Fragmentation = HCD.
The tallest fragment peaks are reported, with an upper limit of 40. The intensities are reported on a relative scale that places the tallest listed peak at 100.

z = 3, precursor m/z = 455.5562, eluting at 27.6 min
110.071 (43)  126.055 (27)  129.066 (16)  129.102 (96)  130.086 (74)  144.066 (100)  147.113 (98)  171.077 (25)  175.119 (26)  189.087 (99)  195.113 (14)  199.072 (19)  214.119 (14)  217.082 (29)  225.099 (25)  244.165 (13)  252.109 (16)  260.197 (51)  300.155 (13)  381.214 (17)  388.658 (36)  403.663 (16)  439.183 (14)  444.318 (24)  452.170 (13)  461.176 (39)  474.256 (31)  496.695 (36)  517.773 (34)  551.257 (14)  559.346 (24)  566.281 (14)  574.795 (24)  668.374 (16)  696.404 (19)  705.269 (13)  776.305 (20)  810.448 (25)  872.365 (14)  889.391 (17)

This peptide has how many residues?
Its length is 12 residues.

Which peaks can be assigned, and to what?
147.113,y1 +K
260.197,y2 +L
444.318,y4 +AL
559.346,y5 +D
696.404,y6 +H
810.448,y7 +N
474.256,y8^2+ +H
517.773,y9^2+ +S
574.795,y10^2+ +N
217.082,b2 +DT
403.663,b7^2+
461.176,b8^2+ +D
496.695,b9^2+ +A
129.102,y1-18
130.086,y1-17
566.281,y10-17^2+
199.072,b2-18
452.170,b8-18^2+
189.087,a2
225.099,SH internal
252.109,HN internal
300.155,DAL internal
110.071,immonium H

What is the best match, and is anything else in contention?
DTNSHNHDALLK
Posterior probability: 99%
Not ruled out: none

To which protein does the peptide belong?
Chorionic somatomammotropin hormone-like 1 (CSHL1, Q14406), residues 178 to 189; it is shared, with other genes numbering 2.

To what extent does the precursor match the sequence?
The error is -0.9 ppm relative to the theoretical m/z of 455.5566.